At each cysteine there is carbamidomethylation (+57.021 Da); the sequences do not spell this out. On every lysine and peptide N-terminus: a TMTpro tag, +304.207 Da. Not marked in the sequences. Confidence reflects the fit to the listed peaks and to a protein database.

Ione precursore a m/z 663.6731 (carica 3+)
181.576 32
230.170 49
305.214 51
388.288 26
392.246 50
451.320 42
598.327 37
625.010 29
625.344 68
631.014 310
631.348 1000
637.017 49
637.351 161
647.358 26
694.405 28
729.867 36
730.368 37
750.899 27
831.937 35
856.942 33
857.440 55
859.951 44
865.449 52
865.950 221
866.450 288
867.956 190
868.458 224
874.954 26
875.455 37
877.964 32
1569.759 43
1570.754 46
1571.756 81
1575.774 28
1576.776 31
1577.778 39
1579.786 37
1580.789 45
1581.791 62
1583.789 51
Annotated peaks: precursor-H3PO4^3 (631.014) | y11-H2O 2nd isotope (1581.791) | whole tag (305.214) | b1 (392.246) | y11-H2O isotope (1580.789) | y1 (451.320) | y11-H2O (1579.786) | b3-H3PO4 (598.327) | y3 (694.405) | y9^2 (647.358)
Best match: SHS(+79.97)LSGARDNEK
Posterior probability: 85%
PTMs: phosphorylation on S3; Formula: C67[13C]14H136N21[15N]4O30P; Calculated monoisotopic mass: 1987.9974 Da; Matched intensity: 18%; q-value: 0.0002; Taxon: Mus musculus; Precursor neutral mass: 1987.997 Da

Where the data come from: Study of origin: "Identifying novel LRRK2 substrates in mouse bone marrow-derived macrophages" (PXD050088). Sample from Mus musculus. Cells lysed in urea buffer, reduced, alkylated, digested with LysC and trypsin, TMTpro 16-plex labelled and pooled. Phosphopeptides enriched by sequential metal oxide affinity chromatography (SMOAC), basic reversed-phase fractionated, analysed on an Orbitrap Eclipse with HCD MS2 or SPS MS3. Experimental condition: material: bone marrow-derived macrophages. Protein digestion was performed with trypsin. The instrument in this experiment was Orbitrap Eclipse; ions were fragmented by HCD.